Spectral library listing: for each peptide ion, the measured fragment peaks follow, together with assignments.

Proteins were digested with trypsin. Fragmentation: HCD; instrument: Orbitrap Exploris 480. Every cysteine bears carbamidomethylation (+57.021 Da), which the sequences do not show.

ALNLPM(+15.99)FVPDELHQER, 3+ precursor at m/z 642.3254
1023.478   100.0 y8+ | 181.096   64.9 | 843.374   60.8 | 171.112   60.4
120.080   59.7 imm. F | 971.432   58.7 | 199.107   56.0 | 1084.513   52.6
299.169   49.7 b3+ | 581.282   43.9 | 1185.564   38.4 | 157.133   37.4 a2+
245.095   36.9 | 175.118   36.4 y1+ | 185.128   34.1 b2+ | 696.309   31.5
228.133   31.4 | 136.075   28.7 | 392.162   26.2 internal-PM(+15.99)F | 959.506   24.4
129.102   24.1 | 954.404   23.2 | 294.179   22.9 | 200.139   21.9
215.138   21.6 | 144.080   20.9 | 919.527   19.9 | 187.143   19.0
1269.609   16.5 y10+ | 918.528   15.9 | 147.112   15.5 | 505.236   14.9
272.171   14.2 | 1058.580   14.1 | 491.233   14.1 | 173.128   12.9
811.397   12.8 y6+ | 512.243   12.6 y8++ | 312.192   12.5 | 242.148   12.2
1122.552   12.2 y9+ | 110.071   12.1 imm. H | 463.235   11.4 | 169.132   10.8
197.127   10.4 | 514.298   10.3 | 183.111   10.2 | 335.146   9.7
917.526   9.5 | 143.081   9.3 | 207.112   9.3 | 569.272   9.2 y4+
153.101   9.1 | 872.468   8.7 | 201.122   8.7 | 440.251   8.5
328.160   8.4 | 627.381   8.4 | 841.509   8.3 | 191.083   8.2
394.174   8.0 internal-M(+15.99)FV | 217.097   8.0 | 235.107   7.8 | 318.121   7.8
133.042   7.6 | 185.164   7.6 | 434.214   7.6 | 329.217   7.6
970.529   7.5 | 412.249   7.4 b4+ | 243.133   7.3 | 722.404   7.0
432.216   7.0 y3+ | 199.180   6.9 | 143.117   6.8 | 295.109   6.8
1041.579   6.7 | 583.277   6.6 | 740.461   6.5 | 171.092   6.2
229.117   6.2 | 288.201   6.2 | 1168.546   5.9 | 159.091   5.9
225.122   5.8 | 159.075   5.8 | 757.853   5.7 | 854.390   5.6
682.354   5.5 y5+ | 131.117   5.5 | 562.280   5.4 | 953.426   5.3
816.403   5.3 | 460.268   5.2 | 155.081   5.2 | 265.117   5.1
113.722   5.1 | 116.070   5.0 | 219.149   5.0 | 1195.552   5.0
Est. probability: 99%

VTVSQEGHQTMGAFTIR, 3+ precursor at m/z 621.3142
173.127   100.0 a2+ | 857.504   77.9 | 201.122   64.2 b2+ | 136.075   60.0
781.867   57.1 y14++ | 129.101   56.1 | 896.459   52.1 y8+ | 1024.515   46.2 y9+
341.180   43.9 | 744.421   43.5 | 120.080   42.0 imm. F | 183.112   38.8 b2-H2O+
616.363   37.9 | 664.375   36.7 y6+ | 147.112   35.7 | 175.118   35.1 y1+
143.117   33.7 | 187.143   31.0 internal-TI-CO | 185.164   30.4 | 128.106   30.3
110.071   29.3 imm. H | 831.402   29.1 y15++ | 832.420   27.4 | 795.414   27.3 y7+
274.100   24.3 | 727.396   23.0 | 369.173   22.0 | 218.149   21.3
1218.600   20.7 y11+ | 359.191   18.7 | 773.362   18.3 y14-NH3++ | 729.843   17.5 y13-NH3++
882.428   17.3 y16++ 13C | 213.159   17.2 | 215.138   16.2 internal-TI | 282.179   16.1 b3-H2O+
171.112   14.9 | 881.930   14.5 y16++ | 130.085   14.3 | 908.401   14.3
256.091   13.9 | 387.183   13.8 | 581.291   13.5 y10++ | 610.298   12.9
200.138   12.9 | 931.505   12.5 | 216.097   12.1 internal-SQ | 674.322   12.0 y12++
1347.643   11.6 y12+ | 181.059   11.6 | 187.108   11.4 internal-VS | 657.356   11.4
613.339   11.4 | 242.149   11.3 | 825.402   11.0 | 193.096   10.9
155.080   10.8 | 228.133   10.8 | 950.444   10.4 | 189.086   10.3
536.318   10.2 y4+ | 772.864   10.2 y14-H2O++ | 200.102   10.0 | 1161.579   9.8 y10+
389.252   9.8 y3+ | 199.179   9.4 | 729.347   9.2 y13-H2O++ | 1007.497   9.2 y9-NH3+
210.086   9.1 | 373.186   9.1 | 292.127   9.0 | 609.803   9.0 y11++
247.107   9.0 | 195.087   8.9 internal-GH | 1044.584   8.8 | 186.086   8.6
155.117   8.5 | 873.430   8.5 | 482.259   8.5 | 756.429   8.5
822.891   8.5 y15-NH3++ | 199.070   8.4 | 444.316   8.4 | 761.393   8.4
1027.450   8.2 | 286.138   8.1 | 171.075   8.1 | 667.271   7.9
249.157   7.9 | 527.278   7.8 | 133.042   7.8 | 181.095   7.7
726.420   7.7 | 1027.617   7.6 | 822.399   7.5 y15-H2O++ | 529.296   7.5
313.187   7.3 | 157.133   7.3 | 260.195   7.2 | 262.115   7.2
Est. probability: 99%

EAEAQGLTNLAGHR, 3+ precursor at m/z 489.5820
120.080   100.0 | 110.071   85.3 imm. H | 175.118   73.1 y1+ | 440.234   70.5 y4+
129.102   66.6 | 155.081   55.2 | 183.076   52.6 b2-H2O+ | 459.754   47.5
840.489   46.8 | 768.406   44.7 y7+ | 221.128   42.7 | 195.087   41.5
369.198   35.4 y3+ | 312.116   35.0 b3-H2O+ | 173.091   34.3 a2+ | 136.075   34.1
783.470   33.1 | 667.360   31.6 y6+ | 143.117   30.4 | 157.133   30.1
201.086   30.0 b2+ | 147.112   30.0 | 938.511   25.0 y9+ | 688.347   24.8
553.320   23.2 y5+ | 201.122   20.1 | 373.206   20.0 | 210.024   18.6
480.766   18.3 | 130.086   16.6 | 215.139   15.9 | 200.102   15.3
115.086   14.9 | 525.284   14.7 y10-H2O++ 13C | 171.112   14.3 | 575.259   14.3
158.092   13.7 y1-NH3+ | 200.138   13.7 | 130.049   12.8 | 524.783   12.6 y10-H2O++
732.384   12.0 | 233.164   11.5 | 216.097   11.4 | 751.378   11.2 y7-NH3+
167.093   11.2 | 173.128   11.1 | 185.128   11.0 | 781.422   10.6
257.124   10.5 internal-AQG | 472.289   10.4 | 143.081   10.3 | 199.180   9.9
129.065   9.8 | 384.708   9.6 y7++ | 835.414   8.7 | 185.091   8.6
311.135   8.5 | 187.106   8.4 | 383.146   8.3 | 881.486   8.0 y8+
738.334   7.9 | 469.761   7.7 y9++ | 702.377   7.6 | 185.164   7.5
254.148   7.4 internal-GLT-H2O | 197.128   7.3 | 568.234   7.3 b6-H2O+ | 178.052   7.2
573.326   7.1 | 260.195   7.1 | 112.086   6.9 imm. R-NH3 | 554.314   6.9
116.070   6.7 | 186.086   6.6 | 259.138   6.5 | 284.122   6.3
272.161   6.2 internal-GLT | 226.118   6.2 | 480.266   6.2 | 736.410   6.2
748.398   6.1 | 249.122   6.1 | 779.384   6.1 | 229.152   6.0
276.156   6.0 | 229.117   6.0 | 183.111   6.0 | 312.173   5.9 y2+
752.365   5.8 | 245.127   5.7 | 833.421   5.7 | 187.143   5.6
776.408   5.6 | 113.070   5.6 | 803.428   5.6 | 750.392   5.5 y7-H2O+
183.149   5.5 | 155.116   5.5 | 228.133   5.4 | 585.294   5.4
Est. probability: 99%